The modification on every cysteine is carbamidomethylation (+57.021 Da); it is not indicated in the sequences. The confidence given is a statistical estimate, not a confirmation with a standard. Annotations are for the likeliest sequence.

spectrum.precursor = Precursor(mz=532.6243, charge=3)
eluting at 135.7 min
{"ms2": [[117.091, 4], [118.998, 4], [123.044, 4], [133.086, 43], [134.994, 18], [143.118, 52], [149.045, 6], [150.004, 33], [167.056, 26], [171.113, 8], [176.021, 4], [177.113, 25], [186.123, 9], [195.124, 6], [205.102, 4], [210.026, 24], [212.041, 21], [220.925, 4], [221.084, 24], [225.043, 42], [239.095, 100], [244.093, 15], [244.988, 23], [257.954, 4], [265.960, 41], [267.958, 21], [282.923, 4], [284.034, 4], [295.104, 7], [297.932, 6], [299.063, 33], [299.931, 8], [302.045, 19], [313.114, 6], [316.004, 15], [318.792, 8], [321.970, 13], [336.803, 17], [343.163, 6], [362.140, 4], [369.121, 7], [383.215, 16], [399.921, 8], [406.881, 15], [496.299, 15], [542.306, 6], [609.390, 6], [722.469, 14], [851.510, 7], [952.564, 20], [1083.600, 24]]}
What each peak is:
  383.215 y3
  496.299 y4
  609.390 y5
  722.469 y6
  851.510 y7
  952.564 y8
  1083.600 y9
  542.306 y9++
  171.113 b2
  143.118 a2
Sequence: AVENVMTELLLHAR [very high]
Mods: none | Backbone bonds with an ion: 8 of 13 | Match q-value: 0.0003 | Protein: Small ribosomal subunit protein uS10 (Tc00.1047053508475.10, Q4D6H7) | Observed mass: 1594.851 Da | Stretches of unproven order: A1-V2, E3-V5, H12-R14

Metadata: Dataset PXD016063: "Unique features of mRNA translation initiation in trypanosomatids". The study's record names Leishmania tarentolae and Trypanosoma cruzi strain CL Brener. Proteins precipitated with ammonium acetate in methanol, trypsin digested, analysed by nanoLC-MS/MS on a Q Exactive Plus with EASY-nLC 1000. The protease here was trypsin.